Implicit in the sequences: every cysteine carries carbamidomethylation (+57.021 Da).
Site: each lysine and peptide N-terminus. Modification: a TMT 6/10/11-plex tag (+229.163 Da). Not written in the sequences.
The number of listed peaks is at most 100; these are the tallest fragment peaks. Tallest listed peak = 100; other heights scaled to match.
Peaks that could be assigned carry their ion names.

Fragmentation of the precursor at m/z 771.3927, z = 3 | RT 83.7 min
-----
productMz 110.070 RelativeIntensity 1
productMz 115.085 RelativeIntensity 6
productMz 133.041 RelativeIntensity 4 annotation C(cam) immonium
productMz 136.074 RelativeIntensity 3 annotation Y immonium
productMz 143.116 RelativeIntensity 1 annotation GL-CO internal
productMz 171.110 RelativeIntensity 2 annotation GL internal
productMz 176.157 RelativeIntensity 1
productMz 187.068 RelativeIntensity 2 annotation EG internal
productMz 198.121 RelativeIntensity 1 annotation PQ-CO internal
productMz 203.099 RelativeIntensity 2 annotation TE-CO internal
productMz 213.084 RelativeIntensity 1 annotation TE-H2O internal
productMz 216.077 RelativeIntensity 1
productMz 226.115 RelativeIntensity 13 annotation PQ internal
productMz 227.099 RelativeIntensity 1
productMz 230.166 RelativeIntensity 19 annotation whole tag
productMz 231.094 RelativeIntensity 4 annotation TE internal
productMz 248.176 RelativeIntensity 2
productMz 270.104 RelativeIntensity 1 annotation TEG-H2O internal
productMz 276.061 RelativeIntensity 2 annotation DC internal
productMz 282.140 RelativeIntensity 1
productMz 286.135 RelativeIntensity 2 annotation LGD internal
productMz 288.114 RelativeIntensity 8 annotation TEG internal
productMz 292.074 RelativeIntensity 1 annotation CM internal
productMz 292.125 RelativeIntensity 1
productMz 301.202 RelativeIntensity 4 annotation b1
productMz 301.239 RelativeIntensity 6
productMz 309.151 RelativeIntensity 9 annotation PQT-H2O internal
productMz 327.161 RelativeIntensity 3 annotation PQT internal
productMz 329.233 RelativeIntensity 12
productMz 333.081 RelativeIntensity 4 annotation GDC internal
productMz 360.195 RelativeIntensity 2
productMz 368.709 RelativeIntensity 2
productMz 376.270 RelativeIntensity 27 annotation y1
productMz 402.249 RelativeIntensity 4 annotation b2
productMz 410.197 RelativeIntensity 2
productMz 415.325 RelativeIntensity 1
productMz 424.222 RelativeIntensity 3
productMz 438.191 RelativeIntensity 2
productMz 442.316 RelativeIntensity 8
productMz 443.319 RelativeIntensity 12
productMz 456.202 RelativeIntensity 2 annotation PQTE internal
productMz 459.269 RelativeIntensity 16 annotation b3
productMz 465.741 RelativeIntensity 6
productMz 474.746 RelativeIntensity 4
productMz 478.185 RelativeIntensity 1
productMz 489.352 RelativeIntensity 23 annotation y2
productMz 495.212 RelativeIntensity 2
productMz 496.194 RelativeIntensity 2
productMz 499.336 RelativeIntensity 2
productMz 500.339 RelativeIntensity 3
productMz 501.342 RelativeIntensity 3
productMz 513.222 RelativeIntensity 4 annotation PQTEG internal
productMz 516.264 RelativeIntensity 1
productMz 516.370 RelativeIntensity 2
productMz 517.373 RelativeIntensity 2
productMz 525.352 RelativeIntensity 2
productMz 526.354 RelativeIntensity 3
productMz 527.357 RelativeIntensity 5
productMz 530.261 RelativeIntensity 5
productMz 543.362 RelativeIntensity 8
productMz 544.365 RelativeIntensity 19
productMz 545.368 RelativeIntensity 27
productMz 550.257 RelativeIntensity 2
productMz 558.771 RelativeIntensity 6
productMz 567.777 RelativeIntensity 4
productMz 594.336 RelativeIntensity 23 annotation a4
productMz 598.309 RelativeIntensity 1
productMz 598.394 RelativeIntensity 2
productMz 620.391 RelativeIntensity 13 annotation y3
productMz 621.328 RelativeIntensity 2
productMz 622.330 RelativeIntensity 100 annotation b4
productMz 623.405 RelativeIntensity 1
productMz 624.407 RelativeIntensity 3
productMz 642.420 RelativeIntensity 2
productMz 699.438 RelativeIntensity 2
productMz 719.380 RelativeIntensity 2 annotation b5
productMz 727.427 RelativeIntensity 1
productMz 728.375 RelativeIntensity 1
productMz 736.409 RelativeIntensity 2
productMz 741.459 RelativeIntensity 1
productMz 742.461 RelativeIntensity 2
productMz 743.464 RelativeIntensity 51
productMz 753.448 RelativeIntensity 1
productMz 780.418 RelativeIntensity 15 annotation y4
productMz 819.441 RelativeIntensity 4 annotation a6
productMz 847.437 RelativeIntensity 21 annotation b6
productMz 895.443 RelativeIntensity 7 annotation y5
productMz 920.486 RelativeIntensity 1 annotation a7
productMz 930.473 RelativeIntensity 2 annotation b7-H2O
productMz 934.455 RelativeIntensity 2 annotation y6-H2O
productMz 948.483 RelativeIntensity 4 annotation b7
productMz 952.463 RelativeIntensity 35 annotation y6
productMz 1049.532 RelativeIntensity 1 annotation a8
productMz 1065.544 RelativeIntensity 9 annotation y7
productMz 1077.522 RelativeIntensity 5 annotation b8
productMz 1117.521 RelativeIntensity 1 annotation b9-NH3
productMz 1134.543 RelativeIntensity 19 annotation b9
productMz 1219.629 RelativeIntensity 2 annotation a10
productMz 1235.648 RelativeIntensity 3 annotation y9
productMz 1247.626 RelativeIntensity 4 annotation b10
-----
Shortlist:
  ATGYPQTEGLLGDCMLK [firm]
Modifications: only the fixed ones
Calculated mass: 2311.1958 Da
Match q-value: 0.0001
Stretches of unproven order: none

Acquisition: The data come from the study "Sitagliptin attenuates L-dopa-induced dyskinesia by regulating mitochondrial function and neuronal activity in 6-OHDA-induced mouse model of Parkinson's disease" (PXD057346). The sample is from Mus musculus. Conditions of this sample: run type: fraction series; material: striatum; mixed conditions: vehicle + L-dopa and sitagliptin + L-dopa; fraction: fraction 01. Protease: trypsin. Instrument: Orbitrap Exploris 240; fragmentation: HCD.